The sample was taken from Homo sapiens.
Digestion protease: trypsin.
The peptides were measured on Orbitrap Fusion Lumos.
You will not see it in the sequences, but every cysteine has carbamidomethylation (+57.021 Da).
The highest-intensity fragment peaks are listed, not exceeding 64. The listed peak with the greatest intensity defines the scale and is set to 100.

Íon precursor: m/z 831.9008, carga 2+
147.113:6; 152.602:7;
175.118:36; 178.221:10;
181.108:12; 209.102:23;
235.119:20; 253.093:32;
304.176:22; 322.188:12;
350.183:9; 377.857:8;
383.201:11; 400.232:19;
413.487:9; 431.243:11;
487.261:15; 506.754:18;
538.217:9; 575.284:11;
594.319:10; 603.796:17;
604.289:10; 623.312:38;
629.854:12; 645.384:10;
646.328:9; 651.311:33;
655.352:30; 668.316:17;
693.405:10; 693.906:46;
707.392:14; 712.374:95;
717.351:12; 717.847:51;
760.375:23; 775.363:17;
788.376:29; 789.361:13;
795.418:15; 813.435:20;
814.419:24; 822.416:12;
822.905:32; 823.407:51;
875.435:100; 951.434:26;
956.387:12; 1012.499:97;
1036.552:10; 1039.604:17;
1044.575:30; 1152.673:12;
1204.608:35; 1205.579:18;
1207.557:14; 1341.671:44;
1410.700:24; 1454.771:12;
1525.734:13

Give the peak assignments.
y1 +R	175.118
y3 +PQ	400.232
y4 +S	487.261
y6 +PA	655.352
y7 +G	712.374
y8 +Y	875.435
y9 +H	1012.499
y9^2	506.754
y10^2 +H	575.284
y11^2 +G	603.796
y12^2 +E	668.316
y13^2 +V	717.847
y14^2 +D	775.363
b6	651.311
b7 +H	788.376
b8 +Y	951.434
y3-NH3	383.201
a6	623.312
a7	760.375
precursor-H2O^2	822.905
precursor-H2O^2+i	823.407

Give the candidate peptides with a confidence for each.
IDVEGHHYGPASPQR (0.99)
Probably mixed in: HALHCTILASAGQQR, charge 2, m/z 831.93; its peaks: b2 209.102, b3 322.188, y6 646.328, y11 1204.608, y12 1341.671